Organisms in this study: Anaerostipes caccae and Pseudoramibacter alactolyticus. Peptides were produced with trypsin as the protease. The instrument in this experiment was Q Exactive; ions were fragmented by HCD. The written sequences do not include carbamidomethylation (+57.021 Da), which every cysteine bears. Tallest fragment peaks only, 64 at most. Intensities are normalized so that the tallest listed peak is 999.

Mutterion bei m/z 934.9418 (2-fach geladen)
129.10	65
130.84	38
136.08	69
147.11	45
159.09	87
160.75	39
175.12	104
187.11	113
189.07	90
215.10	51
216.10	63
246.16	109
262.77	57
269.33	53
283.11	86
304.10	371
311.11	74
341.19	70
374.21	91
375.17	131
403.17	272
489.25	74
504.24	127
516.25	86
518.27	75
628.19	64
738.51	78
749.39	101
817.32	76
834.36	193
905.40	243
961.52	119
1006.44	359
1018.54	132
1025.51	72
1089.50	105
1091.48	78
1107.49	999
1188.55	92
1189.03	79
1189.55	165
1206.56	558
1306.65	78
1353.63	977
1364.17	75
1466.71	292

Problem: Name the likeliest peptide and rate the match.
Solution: GMDVIFVTTANTDEEAR, probability 0.99

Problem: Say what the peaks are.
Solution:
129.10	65 ?
130.84	38 ?
136.08	69 ?
147.11	45 ?
159.09	87 ?
160.75	39 ?
175.12	104 y1
187.11	113 internal DV-CO
189.07	90 b2
215.10	51 internal DV
216.10	63 internal NT
246.16	109 y2
262.77	57 ?
269.33	53 ?
283.11	86 ?
304.10	371 b3
311.11	74 ?
341.19	70 ?
374.21	91 ?
375.17	131 a4
403.17	272 b4
489.25	74 ?
504.24	127 y4
516.25	86 b5
518.27	75 ?
628.19	64 ?
738.51	78 ?
749.39	101 ?
817.32	76 y7-NH3
834.36	193 y7
905.40	243 y8
961.52	119 ?
1006.44	359 y9
1018.54	132 ?
1025.51	72 ?
1089.50	105 y10-H2O
1091.48	78 ?
1107.49	999 y10
1188.55	92 y11-H2O
1189.03	79 ?
1189.55	165 y11-NH3
1206.56	558 y11
1306.65	78 ?
1353.63	977 y12
1364.17	75 ?
1466.71	292 y13

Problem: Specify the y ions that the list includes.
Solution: y1, y2, y4, y7, y8, y9, y10, y11, y12 and y13.

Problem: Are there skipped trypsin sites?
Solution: It has none.

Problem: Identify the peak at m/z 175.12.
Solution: The ion observed at m/z 175.12 is y1. It represents the last residue (R), charge 1+.

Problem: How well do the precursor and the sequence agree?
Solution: Calculation gives m/z 934.9384, hence an error of +3.7 ppm.